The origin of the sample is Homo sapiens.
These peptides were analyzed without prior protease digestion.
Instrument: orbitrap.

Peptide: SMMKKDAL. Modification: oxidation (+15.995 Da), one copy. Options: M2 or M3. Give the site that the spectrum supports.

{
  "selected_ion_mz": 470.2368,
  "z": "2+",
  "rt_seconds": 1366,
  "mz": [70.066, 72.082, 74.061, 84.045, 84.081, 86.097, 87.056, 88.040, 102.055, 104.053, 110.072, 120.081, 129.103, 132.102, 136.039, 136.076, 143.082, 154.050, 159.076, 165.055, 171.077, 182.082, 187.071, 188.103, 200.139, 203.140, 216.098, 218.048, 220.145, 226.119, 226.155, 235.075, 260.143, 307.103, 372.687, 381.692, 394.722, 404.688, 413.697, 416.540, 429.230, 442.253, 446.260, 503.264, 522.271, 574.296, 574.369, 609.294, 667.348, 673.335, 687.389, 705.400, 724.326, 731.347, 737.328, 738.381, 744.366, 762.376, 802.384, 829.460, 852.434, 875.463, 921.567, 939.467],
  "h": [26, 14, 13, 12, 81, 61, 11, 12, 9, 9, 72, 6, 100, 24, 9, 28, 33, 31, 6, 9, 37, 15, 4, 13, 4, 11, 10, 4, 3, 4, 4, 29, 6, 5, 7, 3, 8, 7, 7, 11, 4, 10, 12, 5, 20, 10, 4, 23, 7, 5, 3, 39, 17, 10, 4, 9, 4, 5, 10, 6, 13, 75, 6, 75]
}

A modification at M2 accounts for b2 at 235.075 and y6 at 705.400, whereas one at M3 does not. The modification is on M2: SM[Oxidation]MKKDAL.

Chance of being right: 0.99
Ions assigned:
- 84.081: imm K-NH3
- 86.097: imm L/I
- 88.040: imm D
- 104.053: imm M
- 132.102: y1
- 171.077: b2-CH4SO
- 203.140: y2
- 235.075: b2
- 404.688: b7²⁺
- 429.230: y4-NH3
- 446.260: y4
- 673.335: b6-CH4SO
- 687.389: y6-H2O
- 705.400: y6
- 737.328: b6
- 852.434: y7
- 939.467: precursor